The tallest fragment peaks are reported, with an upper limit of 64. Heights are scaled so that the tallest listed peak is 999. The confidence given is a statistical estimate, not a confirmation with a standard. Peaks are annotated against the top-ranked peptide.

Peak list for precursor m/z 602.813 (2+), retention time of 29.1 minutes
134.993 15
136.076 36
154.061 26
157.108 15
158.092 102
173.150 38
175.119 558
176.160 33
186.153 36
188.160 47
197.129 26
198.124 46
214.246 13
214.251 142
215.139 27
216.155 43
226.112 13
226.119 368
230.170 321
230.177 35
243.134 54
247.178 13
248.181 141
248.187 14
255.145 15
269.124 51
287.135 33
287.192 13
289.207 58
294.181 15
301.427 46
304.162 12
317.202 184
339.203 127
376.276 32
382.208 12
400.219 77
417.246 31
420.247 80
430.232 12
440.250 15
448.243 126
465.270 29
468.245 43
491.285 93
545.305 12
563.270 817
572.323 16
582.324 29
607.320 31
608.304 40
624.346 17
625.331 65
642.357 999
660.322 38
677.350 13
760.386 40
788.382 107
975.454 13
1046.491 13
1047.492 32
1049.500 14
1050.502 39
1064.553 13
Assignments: [(157.108, "y1-H2O"), (158.092, "y1-NH3"), (175.119, "y1"), (198.124, "PQ-CO internal"), (215.139, "LE-CO internal"), (226.119, "PQ internal"), (230.170, "intact tag"), (243.134, "LE internal"), (287.135, "y2-NH3"), (289.207, "a1"), (304.162, "y2"), (317.202, "b1"), (339.203, "PQL internal"), (400.219, "y3-NH3"), (417.246, "y3"), (420.247, "a2"), (430.232, "b2-H2O"), (448.243, "b2"), (468.245, "PQLE internal"), (545.305, "y4"), (563.270, "b3"), (624.346, "y5-H2O"), (625.331, "y5-NH3"), (642.357, "y5"), (660.322, "b4"), (760.386, "a5"), (788.382, "b5")]
Proposed sequence: (+229.16)-SMDPQLER
Probability correct: 0.99
Also possible: none in contention
PTMs: a TMT 6/10/11-plex tag on the N-terminus
Formula: C47[13C]4H86N13[15N]O17S
Calculated mass: 1203.6121 Da
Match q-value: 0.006
Neutral mass: 1203.611 Da
Cleavage: one end was not made by the enzyme

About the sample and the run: Species sampled: Mus musculus. Sample details: run type: fraction series; material: hippocampus; time: 12 months of age; extract: RIPA-insoluble fraction (8 M urea, 2% SDS); tmt mix: wild type and N40K transgenic; fraction: 25. Peptides were produced with trypsin as the protease. Instrument: Q Exactive HF; fragmentation: HCD.